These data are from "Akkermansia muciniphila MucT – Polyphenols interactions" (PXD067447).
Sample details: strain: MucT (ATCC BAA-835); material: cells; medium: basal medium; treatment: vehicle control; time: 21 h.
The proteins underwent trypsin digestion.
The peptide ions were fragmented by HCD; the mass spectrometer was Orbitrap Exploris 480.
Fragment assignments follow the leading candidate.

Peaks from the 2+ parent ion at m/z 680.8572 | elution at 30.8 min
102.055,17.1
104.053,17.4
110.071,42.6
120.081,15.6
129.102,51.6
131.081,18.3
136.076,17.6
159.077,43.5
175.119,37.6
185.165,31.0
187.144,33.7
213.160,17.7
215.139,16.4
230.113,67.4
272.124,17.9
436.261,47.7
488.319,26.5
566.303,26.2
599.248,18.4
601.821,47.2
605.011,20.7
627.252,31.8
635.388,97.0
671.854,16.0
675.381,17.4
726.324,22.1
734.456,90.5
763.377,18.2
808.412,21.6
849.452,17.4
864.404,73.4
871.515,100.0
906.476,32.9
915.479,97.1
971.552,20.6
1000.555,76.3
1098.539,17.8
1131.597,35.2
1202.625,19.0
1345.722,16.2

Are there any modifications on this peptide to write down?
No, none.

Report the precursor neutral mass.
The calculation (m/z − 1.00728) × 2 returns 1359.700 Da.

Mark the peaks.
175.119 (y1 +R); 488.319 (y4 +SII); 635.388 (y5 +F); 734.456 (y6 +V); 871.515 (y7 +H); 436.261 (y7++); 1000.555 (y8 +E); 1131.597 (y9 +M); 566.303 (y9++); 1202.625 (y10 +A); 601.821 (y10++); 159.077 (b2 +SA); 230.113 (b3 +A); 627.252 (b6 +MEH); 726.324 (b7 +V); 131.081 (a2); 671.854 (p-H2O++); 102.055 (imm(E)); 104.053 (imm(M)); 110.071 (imm(H)); 120.081 (imm(F))

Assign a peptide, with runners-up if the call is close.
  SAAMEHVFSIIR (confidence 99%)